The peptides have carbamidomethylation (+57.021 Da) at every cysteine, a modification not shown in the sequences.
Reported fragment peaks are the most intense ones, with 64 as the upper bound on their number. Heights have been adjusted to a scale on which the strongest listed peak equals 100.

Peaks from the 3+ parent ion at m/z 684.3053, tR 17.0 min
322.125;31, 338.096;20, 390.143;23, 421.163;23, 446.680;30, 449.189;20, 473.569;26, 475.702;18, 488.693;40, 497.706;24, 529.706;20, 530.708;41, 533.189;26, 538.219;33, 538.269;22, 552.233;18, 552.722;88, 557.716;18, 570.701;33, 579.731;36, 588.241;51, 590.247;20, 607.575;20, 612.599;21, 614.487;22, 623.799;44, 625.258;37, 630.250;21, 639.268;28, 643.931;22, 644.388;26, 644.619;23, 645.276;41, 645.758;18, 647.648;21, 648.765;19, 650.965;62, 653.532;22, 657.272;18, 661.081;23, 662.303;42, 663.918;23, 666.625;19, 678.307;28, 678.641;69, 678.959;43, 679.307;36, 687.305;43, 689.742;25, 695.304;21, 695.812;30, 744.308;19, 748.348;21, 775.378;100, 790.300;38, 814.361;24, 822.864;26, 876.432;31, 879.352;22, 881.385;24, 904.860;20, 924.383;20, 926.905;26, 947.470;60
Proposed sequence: TPSDHHN(deam)WQATLQNESGK (85%); else something else (15%)
Mods: deamidation on N7
Calculated mass: 2049.9140 Da
Matched intensity: 39%
Cleavages seen: 9 of 17
Measured neutral mass: 2049.894 Da
Residues whose order the peaks leave open: T1-P2, S3-H5, H6-N7, Q13-S16, G17-K18
Fragment annotation: 662.303 -> y6, 775.378 -> y7 +L, 876.432 -> y8 +T, 947.470 -> y9 +A, 538.269 -> y10^2+ +Q, 926.905 -> y16^2+, 538.219 -> b5, 790.300 -> b7 +HN(deam), 488.693 -> b8^2+ +W, 552.722 -> b9^2+ +Q, 588.241 -> b10^2+ +A, 695.304 -> b12^2+ +TL, 924.383 -> b16^2+, 645.276 -> y6-NH3, 748.348 -> y13-H2O^2+, 657.272 -> b6-H2O, 579.731 -> b10-NH3^2+, 630.250 -> b11-NH3^2+, 678.307 -> p-H2O^3+, 695.812 -> b12^2+ M+1

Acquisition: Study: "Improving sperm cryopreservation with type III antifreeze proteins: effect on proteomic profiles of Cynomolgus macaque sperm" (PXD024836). Conditions of this sample: organism: Macaca fascicularis; material: sperm. The proteins had been digested by trypsin. Analysis was carried out on timsTOF Pro.